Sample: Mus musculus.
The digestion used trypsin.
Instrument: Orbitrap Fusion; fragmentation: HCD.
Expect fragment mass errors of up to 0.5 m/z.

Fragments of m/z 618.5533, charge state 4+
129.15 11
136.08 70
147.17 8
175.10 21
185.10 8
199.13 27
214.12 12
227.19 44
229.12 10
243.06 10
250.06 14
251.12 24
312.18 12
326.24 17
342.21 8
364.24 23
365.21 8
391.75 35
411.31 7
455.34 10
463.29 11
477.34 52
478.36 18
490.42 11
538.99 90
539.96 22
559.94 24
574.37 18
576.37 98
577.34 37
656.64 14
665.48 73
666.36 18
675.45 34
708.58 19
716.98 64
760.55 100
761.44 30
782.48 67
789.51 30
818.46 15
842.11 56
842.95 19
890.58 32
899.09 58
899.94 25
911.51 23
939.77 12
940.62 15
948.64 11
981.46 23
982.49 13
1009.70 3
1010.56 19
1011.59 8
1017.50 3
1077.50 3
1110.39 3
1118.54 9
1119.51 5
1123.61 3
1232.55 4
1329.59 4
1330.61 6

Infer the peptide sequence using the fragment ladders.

Since the precursor at m/z 618.5533 has charge 4+, its neutral mass is 2470.184 Da.

Start at 19.018 (water plus a proton) and follow the y series from the C-terminus:
y1 175.10: +156.08 = R
y2 312.18: +137.08 = H
y3 411.31: +99.13 = V
y4 574.37: +163.06 = Y
y6 818.46: +244.09 = tentatively D + E, or F + P, or L/I + M, or M(+15.99) + P, order unknown
y7 981.46: +163.00 = Y
y8 1118.54: +137.08 = H
y9 1232.55: +114.01 = N
y10 1329.59: +97.04 = P
Remaining mass between the last y ion and MH+: 1141.60 = a gap, left open

b ions read from the N-terminal end; the starting point is a proton (1.007):
b2 251.12: +250.11 = tentatively C + F, or C + M(+15.99), or H + L/I, or S + Y, order unknown
b3 364.24: +113.12 = L/I
b4 477.34: +113.10 = L/I
b5 576.37: +99.03 = V
b6 675.45: +99.08 = V
b7 789.51: +114.06 = N

Between the cleavages of b 789.51 and y 1329.59, by the precursor mass: 353.10 = a gap, left open

These steps get as far as (250.11 Da)LLVVN(353.10 Da)PNHY(244.09 Da)YVHR, leaving the gaps open. I and L are not distinguished.

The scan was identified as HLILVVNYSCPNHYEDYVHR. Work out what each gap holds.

The gap of 250.11 is HL, calculated 250.143.
The gap of 353.10 is YSC, calculated 353.105.
The gap of 244.09 is ED, calculated 244.070.
Peptide mass: 2470.185 Da (calculated).

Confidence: 99%
Assignments: {"136.08": "immonium Y", "175.10": "y1+", "251.12": "b2+", "312.18": "y2+", "364.24": "b3+", "365.21": "b3+ isotope", "411.31": "y3+", "477.34": "b4+", "478.36": "b4+ isotope", "559.94": "y8++", "574.37": "y4+", "576.37": "b5+", "577.34": "b5+ isotope", "665.48": "y10++", "675.45": "b6+", "716.98": "y11++", "760.55": "y12++", "789.51": "b7+", "818.46": "y6+", "842.11": "y13++", "899.09": "y14++", "940.62": "b16-H2O++", "948.64": "y15++", "981.46": "y7+", "982.49": "y7+ isotope", "1118.54": "y8+", "1119.51": "y8+ isotope", "1232.55": "y9+", "1329.59": "y10+"}